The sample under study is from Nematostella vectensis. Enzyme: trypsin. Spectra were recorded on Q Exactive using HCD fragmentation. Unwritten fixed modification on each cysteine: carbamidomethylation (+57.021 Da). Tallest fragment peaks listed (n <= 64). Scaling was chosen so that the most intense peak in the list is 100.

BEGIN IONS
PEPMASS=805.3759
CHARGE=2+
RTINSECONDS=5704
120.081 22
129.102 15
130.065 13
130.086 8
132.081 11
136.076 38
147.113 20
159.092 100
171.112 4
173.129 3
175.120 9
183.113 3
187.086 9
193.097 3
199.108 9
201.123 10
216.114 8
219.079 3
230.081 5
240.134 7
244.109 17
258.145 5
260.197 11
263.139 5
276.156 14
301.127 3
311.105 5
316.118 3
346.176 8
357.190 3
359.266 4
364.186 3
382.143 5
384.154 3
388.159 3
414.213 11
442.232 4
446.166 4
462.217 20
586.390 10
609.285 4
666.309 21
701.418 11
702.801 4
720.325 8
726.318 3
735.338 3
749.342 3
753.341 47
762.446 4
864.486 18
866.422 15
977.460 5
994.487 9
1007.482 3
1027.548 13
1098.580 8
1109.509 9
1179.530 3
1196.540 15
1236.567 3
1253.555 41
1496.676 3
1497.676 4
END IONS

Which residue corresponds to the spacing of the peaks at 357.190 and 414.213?
The separation is 57.023, consistent with glycine (G) at residue mass 57.021.

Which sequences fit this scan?
IGWGSDQLSGFGEEK (prob. 99%)

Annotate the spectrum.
{"y1+": 147.11, "y2+": 276.16, "y4+": 462.22, "y5+": 609.29, "y6+": 666.31, "y7+": 753.34, "y8+": 866.42, "y9+": 994.49, "y10+": 1109.51, "y11+": 1196.54, "y12+": 1253.56, "y13++": 720.33, "y14+": 1496.68, "b2+": 171.11, "b3+": 357.19, "b4+": 414.21, "y1-H2O+": 129.10, "y1-NH3+": 130.09, "y2-H2O+": 258.15, "y7-H2O+": 735.34, "y9-NH3+": 977.46, "b7-H2O+": 726.32, "int LS-CO": 173.13, "int LS-H2O": 183.11, "int LS": 201.12, "int GW-CO": 216.11, "int GW": 244.11, "int GWG": 301.13, "int GWGS": 388.16, "int WGSD": 446.17, "immonium F": 120.08, "immonium W": 159.09, "y14+ isotope": 1497.68}

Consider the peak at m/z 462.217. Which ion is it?
The peak at m/z 462.217 comes from y4+, that is, the last 4 residues (GEEK), charge 1+.

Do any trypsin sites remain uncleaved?
None present.

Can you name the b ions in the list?
b2, b3 and b4.

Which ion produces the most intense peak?
At m/z 159.092: immonium W, corresponding to the immonium ion of tryptophan.